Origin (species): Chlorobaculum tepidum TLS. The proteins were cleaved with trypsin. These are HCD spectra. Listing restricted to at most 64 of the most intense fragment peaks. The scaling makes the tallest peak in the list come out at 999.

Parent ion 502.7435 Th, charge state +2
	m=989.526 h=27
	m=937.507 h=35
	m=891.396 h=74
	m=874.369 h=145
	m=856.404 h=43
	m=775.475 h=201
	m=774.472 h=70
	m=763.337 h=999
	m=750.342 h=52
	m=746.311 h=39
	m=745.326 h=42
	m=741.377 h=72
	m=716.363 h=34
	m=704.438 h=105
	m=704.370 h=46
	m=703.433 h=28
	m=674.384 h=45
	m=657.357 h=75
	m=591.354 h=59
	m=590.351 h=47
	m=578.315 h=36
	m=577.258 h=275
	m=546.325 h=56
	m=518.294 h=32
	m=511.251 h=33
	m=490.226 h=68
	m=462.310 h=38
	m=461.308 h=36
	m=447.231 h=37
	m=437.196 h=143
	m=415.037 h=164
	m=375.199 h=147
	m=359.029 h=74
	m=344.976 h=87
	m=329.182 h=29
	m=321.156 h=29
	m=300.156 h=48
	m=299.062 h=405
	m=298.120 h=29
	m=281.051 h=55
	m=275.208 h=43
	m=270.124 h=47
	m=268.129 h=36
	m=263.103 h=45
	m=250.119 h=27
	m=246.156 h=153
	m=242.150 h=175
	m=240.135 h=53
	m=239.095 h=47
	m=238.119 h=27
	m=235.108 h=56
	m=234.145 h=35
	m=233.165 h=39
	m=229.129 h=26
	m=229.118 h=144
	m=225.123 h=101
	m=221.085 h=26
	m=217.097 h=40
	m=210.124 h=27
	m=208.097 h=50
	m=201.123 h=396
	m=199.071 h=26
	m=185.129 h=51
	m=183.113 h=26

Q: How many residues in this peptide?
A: 8 residues.

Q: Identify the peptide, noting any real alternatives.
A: IQWSDEAR
P(correct): 0.99

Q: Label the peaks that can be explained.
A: {"b2-NH3": 225.123, "y2-NH3": 229.129, "b2": 242.150, "y2": 246.156, "y3": 375.199, "y7-H2O²⁺": 437.196, "y4": 490.226, "y5": 577.258, "y6-H2O": 745.326, "y6-NH3": 746.311, "y6": 763.337, "y7-NH3": 874.369, "y7": 891.396}
Apparently also in the isolation window: DLALESVKK (2+), giving b2 229.118, y2 275.208, b3 300.156, y4 461.308, y5 590.351, y6 703.433, y7 774.472